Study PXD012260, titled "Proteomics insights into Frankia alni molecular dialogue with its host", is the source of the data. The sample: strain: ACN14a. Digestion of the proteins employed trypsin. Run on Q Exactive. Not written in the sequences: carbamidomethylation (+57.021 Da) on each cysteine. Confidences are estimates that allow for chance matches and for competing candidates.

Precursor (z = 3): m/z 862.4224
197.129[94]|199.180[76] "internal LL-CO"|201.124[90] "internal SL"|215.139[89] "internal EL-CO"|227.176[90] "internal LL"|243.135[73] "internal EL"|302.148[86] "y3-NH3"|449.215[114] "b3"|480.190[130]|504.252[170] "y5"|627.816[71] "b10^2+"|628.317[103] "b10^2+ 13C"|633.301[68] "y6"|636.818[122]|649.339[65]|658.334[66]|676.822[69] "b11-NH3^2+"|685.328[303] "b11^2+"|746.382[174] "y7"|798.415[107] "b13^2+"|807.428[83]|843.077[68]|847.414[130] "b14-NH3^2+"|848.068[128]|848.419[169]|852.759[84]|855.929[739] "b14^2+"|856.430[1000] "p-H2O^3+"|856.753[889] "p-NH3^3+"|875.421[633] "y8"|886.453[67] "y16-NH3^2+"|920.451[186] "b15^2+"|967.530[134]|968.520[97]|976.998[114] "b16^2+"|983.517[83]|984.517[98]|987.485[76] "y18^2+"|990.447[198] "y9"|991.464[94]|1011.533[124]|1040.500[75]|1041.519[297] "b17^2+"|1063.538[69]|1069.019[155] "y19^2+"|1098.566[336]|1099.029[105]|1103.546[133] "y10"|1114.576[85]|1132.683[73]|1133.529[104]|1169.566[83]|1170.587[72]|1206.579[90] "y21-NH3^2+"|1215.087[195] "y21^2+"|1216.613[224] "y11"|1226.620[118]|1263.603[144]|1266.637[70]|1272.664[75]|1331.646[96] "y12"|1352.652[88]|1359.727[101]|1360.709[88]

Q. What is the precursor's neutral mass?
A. The calculation (m/z − 1.00728) × 3 returns 2584.245 Da.

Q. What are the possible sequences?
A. RYEYANTSLRDLLDELENASGR, very high

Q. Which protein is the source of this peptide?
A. Aminopeptidase N (FRAAL1858, Q0RPM3), residues 410 to 431.